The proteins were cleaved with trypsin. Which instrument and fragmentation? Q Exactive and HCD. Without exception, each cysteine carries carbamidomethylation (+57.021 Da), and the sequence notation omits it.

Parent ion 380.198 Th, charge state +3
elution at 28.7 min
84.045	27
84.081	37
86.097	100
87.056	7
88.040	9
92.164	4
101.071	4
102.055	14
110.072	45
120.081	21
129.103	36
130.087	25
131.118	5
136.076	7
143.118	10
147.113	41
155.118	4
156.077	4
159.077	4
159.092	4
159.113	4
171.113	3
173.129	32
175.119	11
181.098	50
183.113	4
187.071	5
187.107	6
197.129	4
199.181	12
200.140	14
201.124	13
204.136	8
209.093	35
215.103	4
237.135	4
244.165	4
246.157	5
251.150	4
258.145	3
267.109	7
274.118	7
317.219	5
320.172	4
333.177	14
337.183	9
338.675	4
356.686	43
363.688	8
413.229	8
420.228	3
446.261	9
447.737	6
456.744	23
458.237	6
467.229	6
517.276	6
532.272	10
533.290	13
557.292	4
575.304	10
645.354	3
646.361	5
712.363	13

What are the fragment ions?
86.10 is imm(L/I) | 110.07 is imm(H) | 356.69 is y6++ | 147.11 is y1+ | 84.08 is imm(K-NH3) | 129.10 is y1-H2O+ | 209.09 is b2-H2O+ | 173.13 is int(SL-CO) | 84.05 is imm(E-H2O) | 130.09 is y1-NH3+ | 456.74 is y8++ | 102.06 is a1+ | 333.18 is y3+ | 201.12 is int(SL) | 712.36 is y6+ | 575.30 is y5+ | 143.12 is int(IG-CO) | 446.26 is y4+ | 337.18 is y9+++ | 413.23 is y7++ | 267.11 is int(HE) | 467.23 is int(SLHE) | 447.74 is y8-H2O++ | 187.07 is int(GE) | 251.15 is int(LH) | 557.29 is y5-H2O+ | 183.11 is int(SL-H2O) | 159.08 is int(GE-CO) | 258.15 is y2-H2O+ | 171.11 is int(IG)

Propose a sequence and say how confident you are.
EPSLHEIGEK (confidence 0.99)